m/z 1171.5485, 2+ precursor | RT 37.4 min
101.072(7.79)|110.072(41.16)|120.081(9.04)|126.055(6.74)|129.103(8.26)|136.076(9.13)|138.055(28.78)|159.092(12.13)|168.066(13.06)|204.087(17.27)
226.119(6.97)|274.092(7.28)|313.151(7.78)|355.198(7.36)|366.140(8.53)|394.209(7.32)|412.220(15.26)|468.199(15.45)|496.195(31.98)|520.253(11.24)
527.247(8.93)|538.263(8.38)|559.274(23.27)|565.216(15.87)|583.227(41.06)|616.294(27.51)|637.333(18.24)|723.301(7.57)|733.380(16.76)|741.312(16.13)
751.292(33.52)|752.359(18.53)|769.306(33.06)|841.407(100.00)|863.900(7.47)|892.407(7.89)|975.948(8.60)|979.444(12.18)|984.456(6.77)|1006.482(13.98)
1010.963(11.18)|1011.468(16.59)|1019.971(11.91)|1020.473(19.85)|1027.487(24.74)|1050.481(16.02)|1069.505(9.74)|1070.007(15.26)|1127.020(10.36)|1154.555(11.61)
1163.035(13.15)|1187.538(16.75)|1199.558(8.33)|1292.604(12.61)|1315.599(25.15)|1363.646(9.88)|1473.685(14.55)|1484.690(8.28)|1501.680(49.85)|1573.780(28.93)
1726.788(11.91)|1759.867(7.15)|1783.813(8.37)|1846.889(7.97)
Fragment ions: 559.274 is y(6), 616.294 is y(7) +G, 841.407 is y(9) +PQ, 1027.487 is y(10) +W, 1292.604 is y(12) +HQ, 1363.646 is y(13) +A, 1573.780 is y(15) +PI, 1759.867 is y(16) +W, 1846.889 is y(17) +S, 496.195 is b(4), 583.227 is b(5) +S, 769.306 is b(6) +W, 979.444 is b(8) +PI, 1050.481 is b(9) +A, 1187.538 is b(10) +H, 1315.599 is b(11) +Q, 1501.680 is b(12) +W, 1726.788 is b(14) +PQ, 863.900 is b(14)++, 1783.813 is b(15) +G, 892.407 is b(15)++, 984.456 is b(17)++ +PS, 1019.971 is b(18)++ +A, 1069.505 is b(19)++ +V, 1127.020 is b(20)++ +D, 565.216 is b(5)-H2O, 751.292 is b(6)-H2O, 975.948 is b(17)-NH3++, 1010.963 is b(18)-H2O++, 468.199 is a(4), 741.312 is a(6), 1473.685 is a(12), 1163.035 is parent-NH3++, 226.119 is int(PQ), 313.151 is int(GPSA), 355.198 is int(PSAV), 538.263 is int(PQGPSA), 733.380 is int(PIAHQW), 101.072 is immonium Q, 110.072 is immonium H, 159.092 is immonium W, 1011.468 is b(18)-H2O++ M+1, 1020.473 is b(18)++ M+1, 1070.007 is b(19)++ M+1
Candidate: DGWHSWPIAHQWPQGPSAVDA
Estimated confidence: very high, 99%
Alternative assignments: -
Precursor mass error: +6.8 ppm; Share of listed intensity explained: 78%; Bonds covered: 14 of 20; Neutral mass: 2341.082 Da; Order not shown by the fragments: D1-H4, P7-I8, P13-Q14, P16-S17

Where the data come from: This sample is of Homo sapiens origin. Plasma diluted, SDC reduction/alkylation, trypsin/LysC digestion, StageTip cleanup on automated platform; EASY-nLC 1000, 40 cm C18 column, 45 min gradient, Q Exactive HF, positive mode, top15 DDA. Experimental condition: material: blood plasma. Spectra were acquired by HCD fragmentation.